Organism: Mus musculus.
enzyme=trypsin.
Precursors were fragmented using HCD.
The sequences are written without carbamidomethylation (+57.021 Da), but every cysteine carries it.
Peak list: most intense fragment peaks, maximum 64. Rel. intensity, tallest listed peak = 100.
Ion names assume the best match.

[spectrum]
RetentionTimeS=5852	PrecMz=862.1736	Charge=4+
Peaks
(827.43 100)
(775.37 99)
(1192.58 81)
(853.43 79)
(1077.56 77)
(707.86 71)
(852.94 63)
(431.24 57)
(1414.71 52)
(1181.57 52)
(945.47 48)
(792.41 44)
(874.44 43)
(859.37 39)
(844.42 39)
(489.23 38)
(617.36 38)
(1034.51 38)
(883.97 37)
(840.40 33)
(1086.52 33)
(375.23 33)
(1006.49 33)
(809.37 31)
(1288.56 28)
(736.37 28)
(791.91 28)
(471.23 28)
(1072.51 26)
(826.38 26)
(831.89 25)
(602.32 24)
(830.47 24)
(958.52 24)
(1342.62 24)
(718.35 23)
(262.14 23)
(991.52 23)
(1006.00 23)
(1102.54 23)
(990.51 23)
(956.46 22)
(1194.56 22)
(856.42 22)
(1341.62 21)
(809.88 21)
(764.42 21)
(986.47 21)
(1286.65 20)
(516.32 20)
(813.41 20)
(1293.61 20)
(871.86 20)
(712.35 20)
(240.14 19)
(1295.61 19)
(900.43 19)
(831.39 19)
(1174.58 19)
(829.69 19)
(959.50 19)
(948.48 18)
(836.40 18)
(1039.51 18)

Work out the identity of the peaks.
516.32 is y4+; 617.36 is y5+; 764.42 is y6+; 431.24 is y7++; 990.51 is y8+; 1077.56 is y9+; 1192.58 is y10+; 718.35 is y12++; 840.40 is y14++; 986.47 is y26+++; 959.50 is b8+; 1286.65 is b11+; 1414.71 is b12+; 707.86 is b12++; 791.91 is b14++; 827.43 is b15++; 883.97 is b16++; 948.48 is b17++; 1006.00 is b18++; 1034.51 is b19++; 1341.62 is b24++; 1174.58 is y10-H2O+; 831.39 is y14-H2O++; 240.14 is int PAA; 831.89 is y14-H2O++ iso1; 991.52 is y8+ iso1

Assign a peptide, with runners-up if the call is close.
{"KTVCIYGHLDVQPAALEDGWDSEPFTLVER": 0.99}

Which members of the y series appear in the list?
y4, y5, y6, y7, y8, y9, y10, y12, y14 and y26.

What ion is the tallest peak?
m/z 827.43: b15++, the first 15 residues (KTVCIYGHLDVQPAA), charge 2+.